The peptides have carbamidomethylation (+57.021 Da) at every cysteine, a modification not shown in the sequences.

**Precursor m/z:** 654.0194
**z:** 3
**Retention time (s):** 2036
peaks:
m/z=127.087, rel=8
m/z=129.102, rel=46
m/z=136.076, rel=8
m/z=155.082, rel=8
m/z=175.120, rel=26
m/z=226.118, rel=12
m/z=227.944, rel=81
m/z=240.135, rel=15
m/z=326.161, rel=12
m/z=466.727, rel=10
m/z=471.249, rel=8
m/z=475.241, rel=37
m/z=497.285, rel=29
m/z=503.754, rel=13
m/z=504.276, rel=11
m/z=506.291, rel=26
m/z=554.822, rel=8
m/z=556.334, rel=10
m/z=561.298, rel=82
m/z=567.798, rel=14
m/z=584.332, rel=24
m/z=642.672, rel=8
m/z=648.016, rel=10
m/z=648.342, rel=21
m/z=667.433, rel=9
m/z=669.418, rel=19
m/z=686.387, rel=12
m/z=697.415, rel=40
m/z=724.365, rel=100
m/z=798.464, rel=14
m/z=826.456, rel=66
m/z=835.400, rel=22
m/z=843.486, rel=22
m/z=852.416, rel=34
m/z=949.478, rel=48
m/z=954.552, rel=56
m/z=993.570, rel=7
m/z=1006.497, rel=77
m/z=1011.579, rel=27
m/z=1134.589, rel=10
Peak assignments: 127.09: internal-GP-CO, 136.08: Y immonium, 155.08: internal-GP, 175.12: y1, 226.12: internal-PQ, 326.16: b2-NH3, 466.73: y8-NH3^2, 471.25: b3, 475.24: y8^2, 497.29: b8-H2O^2, 503.75: y9^2, 504.28: y4, 506.29: b8^2, 554.82: b9^2, 556.33: a4, 561.30: y5, 567.80: y10^2, 584.33: b4, 648.02: precursor-H2O^3, 648.34: precursor-NH3^3, 669.42: a5, 697.42: b5, 724.37: y6, 798.46: a6, 826.46: b6, 835.40: y7-NH3, 852.42: y7, 949.48: y8, 954.55: b7, 993.57: b8-H2O, 1006.50: y9, 1011.58: b8, 1134.59: y10
Rank 1: WRQLIEKGPQYGSLER
Chance of being right: 0.99
Mods: none | Elemental formula: C88H138N26O25 | Mass error: +1.9 ppm | Cleavages seen: 11 of 15 | Precursor neutral mass: 1959.036 Da | Residues whose order the peaks leave open: W1-Q3, S13-E15

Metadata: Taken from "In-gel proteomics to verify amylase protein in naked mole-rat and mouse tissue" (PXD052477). Species listed for the study: Mus musculus and Heterocephalus glaber. Recorded for this sample: extract: in-gel tryptic digest. For digestion, trypsin was used. MS/MS on Orbitrap Exploris 480, fragmentation by HCD.